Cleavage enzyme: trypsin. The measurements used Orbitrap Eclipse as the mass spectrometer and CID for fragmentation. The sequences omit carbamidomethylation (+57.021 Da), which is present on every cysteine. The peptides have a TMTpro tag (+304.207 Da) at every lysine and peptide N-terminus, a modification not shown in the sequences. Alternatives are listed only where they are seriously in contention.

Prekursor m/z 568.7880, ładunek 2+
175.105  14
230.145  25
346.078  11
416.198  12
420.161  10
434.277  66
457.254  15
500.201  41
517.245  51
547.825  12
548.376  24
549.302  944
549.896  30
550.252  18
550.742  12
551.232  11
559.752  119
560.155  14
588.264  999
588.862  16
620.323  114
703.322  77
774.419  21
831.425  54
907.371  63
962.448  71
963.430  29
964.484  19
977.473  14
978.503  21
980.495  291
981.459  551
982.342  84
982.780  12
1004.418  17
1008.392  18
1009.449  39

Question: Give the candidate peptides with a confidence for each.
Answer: EDAPGGMR - very strong

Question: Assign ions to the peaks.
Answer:
517.245	y5
549.302	b2
620.323	b3
703.322	y7
774.419	b5
831.425	b6
962.448	b7

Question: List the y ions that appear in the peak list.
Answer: y5 and y7.

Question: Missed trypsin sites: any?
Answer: Zero missed sites.